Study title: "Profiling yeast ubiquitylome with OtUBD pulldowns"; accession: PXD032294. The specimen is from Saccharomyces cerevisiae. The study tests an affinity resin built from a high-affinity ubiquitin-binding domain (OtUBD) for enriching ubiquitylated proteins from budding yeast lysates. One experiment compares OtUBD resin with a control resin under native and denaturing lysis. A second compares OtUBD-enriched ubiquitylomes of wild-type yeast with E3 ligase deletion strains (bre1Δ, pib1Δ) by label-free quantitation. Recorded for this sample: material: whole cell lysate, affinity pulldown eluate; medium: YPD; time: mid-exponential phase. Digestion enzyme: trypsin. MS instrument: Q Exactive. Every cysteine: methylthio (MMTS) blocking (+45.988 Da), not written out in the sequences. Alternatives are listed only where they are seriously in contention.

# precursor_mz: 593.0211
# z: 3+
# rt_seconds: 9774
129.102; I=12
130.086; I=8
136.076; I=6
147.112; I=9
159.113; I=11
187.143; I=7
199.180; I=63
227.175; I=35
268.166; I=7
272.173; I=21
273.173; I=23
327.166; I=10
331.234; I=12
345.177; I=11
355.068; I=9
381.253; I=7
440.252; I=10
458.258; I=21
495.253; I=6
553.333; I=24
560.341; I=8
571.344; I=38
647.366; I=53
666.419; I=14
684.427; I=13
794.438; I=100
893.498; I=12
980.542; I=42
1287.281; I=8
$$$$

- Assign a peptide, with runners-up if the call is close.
  LIATTALISVFSTQLAK
Confidence in the match: confident

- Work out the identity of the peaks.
  y1 147.112
y3 331.234
y5 560.341
y6 647.366
y7 794.438
y8 893.498
y9 980.542
b2 227.175
b6 571.344
b7 684.427
y1-H2O 129.102
y1-NH3 130.086
b4-H2O 381.253
b6-H2O 553.333
b7-H2O 666.419
a2 199.180
int. ATTA 345.177

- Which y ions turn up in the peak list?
  y1, y3, y5, y6, y7, y8 and y9.

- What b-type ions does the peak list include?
  b2, b6 and b7.

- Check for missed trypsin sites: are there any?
  No missed sites.